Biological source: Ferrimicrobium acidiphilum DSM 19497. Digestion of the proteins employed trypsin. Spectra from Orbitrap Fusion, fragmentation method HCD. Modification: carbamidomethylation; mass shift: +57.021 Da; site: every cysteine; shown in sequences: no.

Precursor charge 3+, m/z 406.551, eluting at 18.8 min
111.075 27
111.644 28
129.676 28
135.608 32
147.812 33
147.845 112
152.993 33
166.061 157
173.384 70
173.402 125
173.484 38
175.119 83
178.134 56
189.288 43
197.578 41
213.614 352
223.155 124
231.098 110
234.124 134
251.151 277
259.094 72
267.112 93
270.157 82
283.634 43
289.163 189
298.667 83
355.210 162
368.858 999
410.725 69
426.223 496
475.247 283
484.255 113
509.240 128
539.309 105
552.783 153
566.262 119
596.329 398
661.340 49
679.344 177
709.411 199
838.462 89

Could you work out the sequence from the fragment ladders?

The neutral mass of the precursor (m/z 406.551, 3+) is 1216.631 Da.

y ions in order from the C-terminus, measured from water plus a proton (19.018):
y1 175.119: +156.101 = R
y2 289.163: +114.044 = N
y3 426.223: +137.060 = H
y4 539.309: +113.086 = L/I
y5 596.329: +57.020 = G
y6 709.411: +113.082 = L/I
y7 838.462: +129.051 = possibly E
Last y ion to whole peptide (MH+): 379.18 = an open gap

The b-ion series, read from the N-terminus, with a start of 1.007 (one proton):
b2 251.151: +250.144 = a gap (could be H + L/I, in either order)
b4 509.240: +258.089 = possibly E + E
b6 679.344: +170.104 = a gap (could be A + V, or G + L/I, in either order)

Joining the ladders at b 251.151 and y 838.462: 129.03 = E

Combined: (250.144 Da)E(129.051 Da)LGLHNR. These steps give only the mass of each gap. Any L could be I.

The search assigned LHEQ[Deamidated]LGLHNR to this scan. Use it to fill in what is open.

Gap 250.144 -> LH (250.143)
Gap 129.051 -> Q[Deamidated] (129.043)
The whole peptide comes to 1216.631 Da, against 1216.631 measured.

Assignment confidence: 99%
Peak identities: {"y9(3+)": 368.858, "y3": 426.223, "y5": 596.329, "y3(2+)": 213.614, "y8-H2O(2+)": 475.247, "b2": 251.151, "y6": 709.411, "y2": 289.163, "b6": 679.344, "y6(2+)": 355.210, "y9(2+)": 552.783, "b4": 509.240, "a2": 223.155, "y8(2+)": 484.255, "int(EQ[Deamidated]-CO)": 231.098, "y4": 539.309, "int(HE)": 267.112, "y7": 838.462, "y1": 175.119, "y5(2+)": 298.667, "y4(2+)": 270.157, "int(EQ[Deamidated])": 259.094, "b6-H2O": 661.340}